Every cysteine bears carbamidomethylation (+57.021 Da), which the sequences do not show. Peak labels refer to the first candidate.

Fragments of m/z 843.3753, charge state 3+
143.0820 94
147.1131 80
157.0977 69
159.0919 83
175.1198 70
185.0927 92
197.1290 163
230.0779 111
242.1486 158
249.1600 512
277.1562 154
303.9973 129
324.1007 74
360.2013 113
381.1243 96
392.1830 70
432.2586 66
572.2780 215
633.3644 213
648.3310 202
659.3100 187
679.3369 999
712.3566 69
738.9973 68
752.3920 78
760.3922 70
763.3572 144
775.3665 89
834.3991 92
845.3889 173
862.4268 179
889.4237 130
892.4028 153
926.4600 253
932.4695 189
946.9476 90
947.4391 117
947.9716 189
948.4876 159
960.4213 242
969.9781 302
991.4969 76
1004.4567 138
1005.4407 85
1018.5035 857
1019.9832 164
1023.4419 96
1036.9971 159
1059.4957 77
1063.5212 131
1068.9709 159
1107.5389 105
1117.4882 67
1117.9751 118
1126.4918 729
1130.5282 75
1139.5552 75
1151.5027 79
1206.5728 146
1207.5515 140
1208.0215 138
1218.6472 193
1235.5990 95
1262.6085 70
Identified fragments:
m/z 175.1198: y1
m/z 432.2586: y4
m/z 648.3310: y6
m/z 763.3572: y7
m/z 892.4028: y8
m/z 1023.4419: y9
m/z 1151.5027: y10
m/z 775.3665: y13^2+
m/z 889.4237: y15^2+
m/z 946.9476: y16^2+
m/z 1004.4567: y17^2+
m/z 1068.9709: y18^2+
m/z 1126.4918: y19^2+
m/z 1208.0215: y20^2+
m/z 277.1562: b2
m/z 392.1830: b3
m/z 1005.4407: y9-18
m/z 1117.9751: y19-17^2+
m/z 1117.4882: b9-18
m/z 249.1600: a2
Likeliest peptide: LYDEDDLDRLEQMEDSEGTVR [almost certain]
PTMs: none
Elemental formula: C103H162N28O44S
Cleavages seen: 14 of 20
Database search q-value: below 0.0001
Species: Bos taurus
Observed mass: 2527.104 Da
Order taken from the database: L7-D8, R9-E11, S16-E17, G18-V20
Probably mixed in: LSTDLPGHADEVYAVDWSPDGQR, charge 3, m/z 843.40; its peaks: y3 360.2013, y5 572.2780, y6 659.3100, y7 845.3889, y8 960.4213, y9 1059.4957, y10 1130.5282, b12 1235.5990

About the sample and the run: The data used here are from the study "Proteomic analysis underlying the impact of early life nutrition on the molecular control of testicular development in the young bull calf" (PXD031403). Organism: Bos taurus. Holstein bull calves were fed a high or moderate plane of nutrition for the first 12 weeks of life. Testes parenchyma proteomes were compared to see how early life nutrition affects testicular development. The digest was prepared with trypsin. These are HCD spectra acquired on Q Exactive.